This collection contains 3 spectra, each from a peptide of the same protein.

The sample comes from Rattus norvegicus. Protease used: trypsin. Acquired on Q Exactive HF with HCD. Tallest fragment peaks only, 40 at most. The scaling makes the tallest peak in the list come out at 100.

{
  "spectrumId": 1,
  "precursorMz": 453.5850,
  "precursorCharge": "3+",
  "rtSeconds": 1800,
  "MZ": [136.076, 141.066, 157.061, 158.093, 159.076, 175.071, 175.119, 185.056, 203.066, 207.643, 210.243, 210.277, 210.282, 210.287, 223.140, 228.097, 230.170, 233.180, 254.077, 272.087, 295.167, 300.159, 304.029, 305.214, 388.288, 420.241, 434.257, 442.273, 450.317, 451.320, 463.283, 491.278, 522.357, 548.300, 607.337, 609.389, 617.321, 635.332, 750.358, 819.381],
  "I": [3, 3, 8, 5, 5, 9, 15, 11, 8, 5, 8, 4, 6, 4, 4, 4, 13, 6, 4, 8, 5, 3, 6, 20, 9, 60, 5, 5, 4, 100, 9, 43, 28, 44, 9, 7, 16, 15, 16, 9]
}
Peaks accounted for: 451.320 (y1) | 522.357 (y2) | 609.389 (y3) | 420.241 (b1) | 491.278 (b2) | 548.300 (b3) | 635.332 (b4) | 750.358 (b5) | 617.321 (b4-H2O) | 819.381 (b6-H2O) | 463.283 (a2) | 607.337 (a4) | 141.066 (internal-SA-H2O) | 159.076 (internal-SA) | 175.071 (internal-SD-CO) | 185.056 (internal-SD-H2O) | 203.066 (internal-SD) | 305.214 (tag ion)
Proposed peptide: [TMTpro]-DAGSDSAK[TMTpro] 0.99

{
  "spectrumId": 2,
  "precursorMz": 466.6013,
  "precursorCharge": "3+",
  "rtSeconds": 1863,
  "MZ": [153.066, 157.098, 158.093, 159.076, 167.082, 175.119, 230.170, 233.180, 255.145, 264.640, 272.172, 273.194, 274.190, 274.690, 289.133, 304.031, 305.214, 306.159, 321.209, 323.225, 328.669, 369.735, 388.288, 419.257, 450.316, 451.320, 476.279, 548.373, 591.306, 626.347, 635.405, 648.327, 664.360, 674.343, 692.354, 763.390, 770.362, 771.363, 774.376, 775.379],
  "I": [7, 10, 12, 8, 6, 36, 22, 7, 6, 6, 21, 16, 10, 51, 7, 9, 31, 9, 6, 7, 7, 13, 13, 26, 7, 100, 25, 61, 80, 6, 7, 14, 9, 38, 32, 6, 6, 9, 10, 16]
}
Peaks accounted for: 451.320 (y1) | 548.373 (y2) | 274.690 (y2++) | 635.405 (y3) | 419.257 (b1) | 476.279 (b2) | 591.306 (b3) | 692.354 (b4) | 763.390 (b5) | 674.343 (b4-H2O) | 664.360 (a4) | 159.076 (internal-AS) | 305.214 (tag ion)
Proposed peptide: [TMTpro]-NGDTASPK[TMTpro] 0.99

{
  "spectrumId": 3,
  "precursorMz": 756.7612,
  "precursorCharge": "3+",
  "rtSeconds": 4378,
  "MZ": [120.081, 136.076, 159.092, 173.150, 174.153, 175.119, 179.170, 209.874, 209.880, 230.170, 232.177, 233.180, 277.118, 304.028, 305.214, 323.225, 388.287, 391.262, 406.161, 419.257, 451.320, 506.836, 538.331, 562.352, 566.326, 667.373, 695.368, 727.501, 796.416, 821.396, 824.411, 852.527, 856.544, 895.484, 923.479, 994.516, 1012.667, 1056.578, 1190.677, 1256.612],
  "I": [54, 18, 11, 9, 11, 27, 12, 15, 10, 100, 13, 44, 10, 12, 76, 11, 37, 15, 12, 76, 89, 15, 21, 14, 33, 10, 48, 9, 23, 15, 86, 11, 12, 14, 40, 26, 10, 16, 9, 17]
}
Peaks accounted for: 451.320 (y1) | 1012.667 (y3) | 506.836 (y3++) | 419.257 (b1) | 566.326 (b2) | 695.368 (b3) | 824.411 (b4) | 923.479 (b5) | 994.516 (b6) | 1256.612 (b8) | 391.262 (a1) | 538.331 (a2) | 667.373 (a3) | 796.416 (a4) | 895.484 (a5) | 277.118 (internal-FE) | 406.161 (internal-FEE) | 562.352 (internal-EK[TMTpro]) | 120.081 (Imm-F) | 305.214 (tag ion)
Proposed peptide: [TMTpro]-NFEEVAFDEK[TMTpro]K[TMTpro] 0.99

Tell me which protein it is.
Protein disulfide-isomerase (P4hb, P04785).

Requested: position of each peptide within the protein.
NGDTASPK (109-116), DAGSDSAK (165-172), NFEEVAFDEKK (378-388).

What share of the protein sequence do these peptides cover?
5%, that is 27 of 509 residues.